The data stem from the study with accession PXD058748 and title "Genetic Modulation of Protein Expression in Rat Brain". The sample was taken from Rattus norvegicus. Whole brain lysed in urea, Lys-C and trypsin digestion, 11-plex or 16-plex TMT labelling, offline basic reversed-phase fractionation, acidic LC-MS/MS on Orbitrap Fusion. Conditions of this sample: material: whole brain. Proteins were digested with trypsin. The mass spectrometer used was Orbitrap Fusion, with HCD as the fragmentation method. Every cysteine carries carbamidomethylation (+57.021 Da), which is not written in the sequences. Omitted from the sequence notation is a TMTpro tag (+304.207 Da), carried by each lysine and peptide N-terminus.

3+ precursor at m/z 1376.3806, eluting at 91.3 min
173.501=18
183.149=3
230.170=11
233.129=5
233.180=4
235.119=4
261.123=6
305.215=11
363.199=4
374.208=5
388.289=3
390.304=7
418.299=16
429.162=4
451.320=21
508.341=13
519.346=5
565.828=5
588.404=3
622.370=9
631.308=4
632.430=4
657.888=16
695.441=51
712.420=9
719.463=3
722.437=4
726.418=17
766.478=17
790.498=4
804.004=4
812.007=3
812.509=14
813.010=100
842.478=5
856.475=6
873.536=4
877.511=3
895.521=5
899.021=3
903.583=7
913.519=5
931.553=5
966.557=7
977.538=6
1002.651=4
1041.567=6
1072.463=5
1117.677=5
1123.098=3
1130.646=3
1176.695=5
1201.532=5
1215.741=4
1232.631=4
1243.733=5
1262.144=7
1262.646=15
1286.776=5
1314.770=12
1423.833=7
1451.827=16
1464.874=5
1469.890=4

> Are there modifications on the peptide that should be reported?
No, there is none to report.

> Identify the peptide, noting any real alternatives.
- RIEVEQALAHPYLEQYYDPSDEPIAEAPFK - secure, 98%

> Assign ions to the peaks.
451.320 → y1
695.441 → y3
766.478 → y4
895.521 → y5
966.557 → y6
1176.695 → y8
931.553 → b5
1130.646 → b7
565.828 → b7 2+
1243.733 → b8
622.370 → b8 2+
1314.770 → b9
657.888 → b9 2+
1451.827 → b10
726.418 → b10 2+
856.475 → b12 2+
977.538 → b14 2+
1041.567 → b15 2+
1123.098 → b16 2+
1262.144 → b18 2+
877.511 → y5-H2O
1215.741 → a8
1286.776 → a9
1423.833 → a10
374.208 → int. PYL
429.162 → int. PSDE
631.308 → int. PYLEQ
305.215 → cleaved tag
1262.646 → b18 2+ isotope

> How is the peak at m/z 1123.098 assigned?
Assignment for m/z 1123.098: b16 2+, i.e. the first 16 residues (RIEVEQALAHPYLEQY), charge 2+.

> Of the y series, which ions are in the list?
y1, y3, y4, y5, y6 and y8.

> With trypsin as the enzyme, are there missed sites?
1; cleavage was missed after R1.

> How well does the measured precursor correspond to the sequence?
The m/z calculates to 1376.3801, so the error is +0.4 ppm.